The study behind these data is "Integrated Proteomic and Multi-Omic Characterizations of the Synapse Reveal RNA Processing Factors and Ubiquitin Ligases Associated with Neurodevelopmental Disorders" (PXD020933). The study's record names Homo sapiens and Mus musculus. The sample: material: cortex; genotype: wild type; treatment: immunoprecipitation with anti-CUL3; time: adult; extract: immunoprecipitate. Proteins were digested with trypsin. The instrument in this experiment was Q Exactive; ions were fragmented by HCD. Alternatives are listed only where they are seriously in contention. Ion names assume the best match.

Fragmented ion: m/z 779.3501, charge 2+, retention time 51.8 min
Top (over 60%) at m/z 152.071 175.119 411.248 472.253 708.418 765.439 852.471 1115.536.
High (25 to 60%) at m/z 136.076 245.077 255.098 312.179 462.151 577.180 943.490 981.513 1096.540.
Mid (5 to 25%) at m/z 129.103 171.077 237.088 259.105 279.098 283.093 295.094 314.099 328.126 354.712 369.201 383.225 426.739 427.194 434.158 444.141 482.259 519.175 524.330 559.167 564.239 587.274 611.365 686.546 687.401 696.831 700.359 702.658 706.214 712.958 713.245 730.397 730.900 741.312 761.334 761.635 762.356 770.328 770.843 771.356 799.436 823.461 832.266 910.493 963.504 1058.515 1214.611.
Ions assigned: y1+ +R = 175.119; y2+ +H = 312.179; y3+ +V = 411.248; y4+ +I = 524.330; y7+ +YFF = 981.513; y8+ +D = 1096.540; b3+ +WC[Carbamidomethyl]D = 462.151; b4+ +D = 577.180; b3-H2O+ = 444.141; b4-H2O+ = 559.167; a3+ = 434.158; precursor-NH3++ = 770.843; immonium Y = 136.076
Leading candidate: WC[Carbamidomethyl]DDYFFIVHR
Chance of being right: 0.85
Modified residues: carbamidomethylation on C2
Elemental formula: C74H96N18O18S
Explained intensity: 28%
Cleavages seen: 6 of 10
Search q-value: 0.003
Source protein: Oxygen-dependent coproporphyrinogen-III oxidase, mitochondrial (Cpox, P36552)
Neutral mass: 1556.686 Da